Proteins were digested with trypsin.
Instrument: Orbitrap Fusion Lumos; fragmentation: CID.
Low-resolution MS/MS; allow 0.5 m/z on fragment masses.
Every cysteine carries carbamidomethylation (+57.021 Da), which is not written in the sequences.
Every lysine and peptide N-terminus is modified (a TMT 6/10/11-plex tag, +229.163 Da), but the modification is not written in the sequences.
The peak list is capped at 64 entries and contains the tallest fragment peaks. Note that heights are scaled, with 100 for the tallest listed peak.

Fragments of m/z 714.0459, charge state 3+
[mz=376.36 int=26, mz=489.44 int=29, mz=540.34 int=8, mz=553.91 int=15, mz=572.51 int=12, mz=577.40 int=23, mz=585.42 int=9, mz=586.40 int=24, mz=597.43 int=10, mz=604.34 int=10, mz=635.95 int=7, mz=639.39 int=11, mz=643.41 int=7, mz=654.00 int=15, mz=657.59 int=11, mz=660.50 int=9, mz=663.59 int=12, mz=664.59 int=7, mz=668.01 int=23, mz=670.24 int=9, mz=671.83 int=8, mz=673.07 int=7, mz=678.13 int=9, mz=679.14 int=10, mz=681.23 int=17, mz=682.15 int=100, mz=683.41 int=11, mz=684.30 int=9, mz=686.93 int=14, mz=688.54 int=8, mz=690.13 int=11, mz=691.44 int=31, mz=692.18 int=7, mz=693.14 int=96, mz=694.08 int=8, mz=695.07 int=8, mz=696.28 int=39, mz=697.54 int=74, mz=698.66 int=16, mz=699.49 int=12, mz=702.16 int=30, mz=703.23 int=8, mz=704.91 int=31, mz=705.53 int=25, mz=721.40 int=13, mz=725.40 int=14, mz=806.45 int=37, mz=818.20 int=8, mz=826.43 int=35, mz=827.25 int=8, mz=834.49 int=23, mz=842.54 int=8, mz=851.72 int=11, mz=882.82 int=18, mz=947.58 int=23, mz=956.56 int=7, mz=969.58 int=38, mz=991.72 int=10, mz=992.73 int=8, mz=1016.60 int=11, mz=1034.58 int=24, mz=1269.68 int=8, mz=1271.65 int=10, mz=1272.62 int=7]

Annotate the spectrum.
376.36 y1 +K; 489.44 y2 +I; 604.34 y3 +D; 691.44 y4 +S; 806.45 y5 +D; 969.58 y6 +Y; 553.91 y7++ +H; 597.43 y8++ +S; 654.00 y9++ +L; 721.40 b5; 834.49 b6 +L; 947.58 b7 +L; 1034.58 b8 +S; 668.01 b10++ +HY; 725.40 b11++ +D; 826.43 b13++ +SD; 1016.60 b8-H2O; 577.40 b9-H2O++; 586.40 b9++ or y3-H2O

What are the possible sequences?
SSSTELLSHYDSDIK - 99%

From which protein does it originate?
Rho GTPase-activating protein 15 (ARHGAP15, Q53QZ3), residues 210 to 224.